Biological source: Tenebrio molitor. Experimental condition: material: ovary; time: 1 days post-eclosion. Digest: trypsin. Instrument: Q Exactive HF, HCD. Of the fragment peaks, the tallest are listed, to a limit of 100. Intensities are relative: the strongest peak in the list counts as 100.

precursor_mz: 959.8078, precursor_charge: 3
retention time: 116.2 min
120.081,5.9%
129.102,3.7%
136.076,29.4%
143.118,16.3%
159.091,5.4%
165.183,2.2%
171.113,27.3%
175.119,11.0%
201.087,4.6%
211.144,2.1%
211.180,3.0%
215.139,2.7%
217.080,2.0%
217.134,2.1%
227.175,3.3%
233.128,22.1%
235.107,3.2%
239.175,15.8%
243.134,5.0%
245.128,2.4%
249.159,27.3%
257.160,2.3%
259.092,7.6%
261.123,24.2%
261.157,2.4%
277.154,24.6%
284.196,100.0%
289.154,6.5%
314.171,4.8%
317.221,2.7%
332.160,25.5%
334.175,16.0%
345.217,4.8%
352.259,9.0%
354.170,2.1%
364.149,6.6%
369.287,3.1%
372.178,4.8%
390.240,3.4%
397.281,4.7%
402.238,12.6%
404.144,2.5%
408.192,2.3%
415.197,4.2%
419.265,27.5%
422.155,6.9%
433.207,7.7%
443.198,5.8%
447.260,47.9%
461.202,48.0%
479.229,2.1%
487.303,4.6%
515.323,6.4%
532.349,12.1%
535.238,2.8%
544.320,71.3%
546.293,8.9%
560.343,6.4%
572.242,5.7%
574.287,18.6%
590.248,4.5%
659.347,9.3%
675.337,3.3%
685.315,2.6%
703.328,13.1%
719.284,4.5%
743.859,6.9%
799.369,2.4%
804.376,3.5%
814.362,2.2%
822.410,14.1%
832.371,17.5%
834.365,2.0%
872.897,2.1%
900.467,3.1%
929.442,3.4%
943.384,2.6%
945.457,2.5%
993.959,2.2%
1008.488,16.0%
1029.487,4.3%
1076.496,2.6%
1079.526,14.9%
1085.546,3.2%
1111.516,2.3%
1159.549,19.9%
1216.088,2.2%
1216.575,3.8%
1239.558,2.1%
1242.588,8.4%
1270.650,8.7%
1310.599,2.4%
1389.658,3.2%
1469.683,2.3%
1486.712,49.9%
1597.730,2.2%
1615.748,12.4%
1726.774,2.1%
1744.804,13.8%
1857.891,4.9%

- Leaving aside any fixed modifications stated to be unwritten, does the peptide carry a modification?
  Modifications to report: none.

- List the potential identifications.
  GILYIPYAEIEEPFYAWYDGPSKR
Estimated confidence: 99%
Other contenders: none in contention

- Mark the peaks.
  175.119 y1, 487.303 y4, 544.320 y5, 659.347 y6, 822.410 y7, 1008.488 y8, 1079.526 y9, 1242.588 y10, 1389.658 y11, 1486.712 y12, 743.859 y12^2, 1615.748 y13, 1744.804 y14, 872.897 y14^2, 1857.891 y15, 929.442 y15^2, 993.959 y16^2, 1029.487 y17^2, 1159.549 y19^2, 1216.088 y20^2, 171.113 b2, 284.196 b3, 447.260 b4, 560.343 b5, 1469.683 y12-NH3, 1597.730 y13-H2O, 799.369 y13-H2O^2, 1726.774 y14-H2O, 143.118 a2, 419.265 a4, 532.349 a5, 201.087 internal AE, 211.144 internal IP, 215.139 internal EI-CO, 217.134 internal PF-CO, 227.175 internal IL, 233.128 internal PY-CO, 235.107 internal YA, 243.134 internal EI, 245.128 internal PF, 249.159 internal LY-CO, 259.092 internal EE, 261.123 internal PY, 277.154 internal LY, 314.171 internal AEI, 332.160 internal PYA, 364.149 internal YAE, 372.178 internal EIE, 390.240 internal ILY, 408.192 internal PFY, 461.202 internal PYAE, 479.229 internal PFYA, 574.287 internal PYAEI, 703.328 internal PYAEIE, 120.081 Imm-F, 136.076 Imm-Y, 159.091 Imm-W